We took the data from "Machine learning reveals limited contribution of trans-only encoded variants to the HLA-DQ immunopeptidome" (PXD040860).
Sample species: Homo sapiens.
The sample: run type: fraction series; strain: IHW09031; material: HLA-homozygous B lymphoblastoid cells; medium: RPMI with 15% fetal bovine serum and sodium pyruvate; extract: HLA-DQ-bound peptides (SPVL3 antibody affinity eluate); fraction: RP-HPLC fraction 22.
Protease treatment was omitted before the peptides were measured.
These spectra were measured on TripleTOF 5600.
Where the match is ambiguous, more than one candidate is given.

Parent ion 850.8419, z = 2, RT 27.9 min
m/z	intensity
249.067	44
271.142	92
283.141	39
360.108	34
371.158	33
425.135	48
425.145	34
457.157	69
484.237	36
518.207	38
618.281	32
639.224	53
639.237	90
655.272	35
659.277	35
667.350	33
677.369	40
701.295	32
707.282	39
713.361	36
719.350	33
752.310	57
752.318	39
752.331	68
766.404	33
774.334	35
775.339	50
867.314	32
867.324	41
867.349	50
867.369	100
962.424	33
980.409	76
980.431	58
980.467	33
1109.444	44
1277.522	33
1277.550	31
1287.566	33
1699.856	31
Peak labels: 249.07 y2, 425.15 b4, 639.24 b6, 752.32 b7, 867.35 b8, 980.43 b9, 962.42 b9-H2O
Proposed peptide: GHDDDVIDIEDDLDD - highly likely, 90%
Elemental formula: C68H101N17O34
Error: -0.3 ppm
Cleavages seen: 6 of 14
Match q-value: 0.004
Organism: Homo sapiens
Measured neutral mass: 1699.669 Da
Stretches of unproven order: G1-D4, D5-V6, E10-L13